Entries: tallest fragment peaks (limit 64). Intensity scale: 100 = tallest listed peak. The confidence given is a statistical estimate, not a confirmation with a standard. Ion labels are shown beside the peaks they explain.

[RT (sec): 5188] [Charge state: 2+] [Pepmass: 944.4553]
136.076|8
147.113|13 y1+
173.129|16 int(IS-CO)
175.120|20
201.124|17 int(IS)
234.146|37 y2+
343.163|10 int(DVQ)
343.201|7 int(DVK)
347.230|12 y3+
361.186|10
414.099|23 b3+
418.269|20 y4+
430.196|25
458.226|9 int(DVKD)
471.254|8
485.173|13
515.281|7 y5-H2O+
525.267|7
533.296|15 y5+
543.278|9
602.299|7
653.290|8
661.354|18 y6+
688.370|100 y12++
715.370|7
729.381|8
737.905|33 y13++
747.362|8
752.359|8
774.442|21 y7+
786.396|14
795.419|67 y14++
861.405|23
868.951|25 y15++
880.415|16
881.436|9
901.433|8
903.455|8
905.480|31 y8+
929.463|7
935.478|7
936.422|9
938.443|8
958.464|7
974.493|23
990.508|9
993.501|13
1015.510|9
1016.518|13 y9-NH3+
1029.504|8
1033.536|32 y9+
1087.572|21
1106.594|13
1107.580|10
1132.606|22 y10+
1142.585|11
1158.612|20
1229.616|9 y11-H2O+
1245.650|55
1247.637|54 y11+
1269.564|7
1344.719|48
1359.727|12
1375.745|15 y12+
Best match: C[Trioxidation]FDVKDVQMLQDAISK (strong, 90%)
PTMs: trioxidation on C1; Precursor error: +10.9 ppm; From protein: Hsp90 co-chaperone Cdc37 (CDC37, Q16543); Taxon: Homo sapiens; Observed mass: 1886.896 Da; Order not shown by the fragments: none

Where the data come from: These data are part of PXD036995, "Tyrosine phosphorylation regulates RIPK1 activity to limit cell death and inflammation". Organism of origin: Homo sapiens. Experimental condition: strain: HEK293T; material: cells; genotype: overexpression of Flag-tagged human RIPK1; treatment: anti-Flag pull-down of Flag-RIPK1; extract: anti-Flag immunoprecipitate, in-gel tryptic digest. Peptides were produced with trypsin as the protease. The peptide ions were fragmented by HCD; the mass spectrometer was Orbitrap Fusion.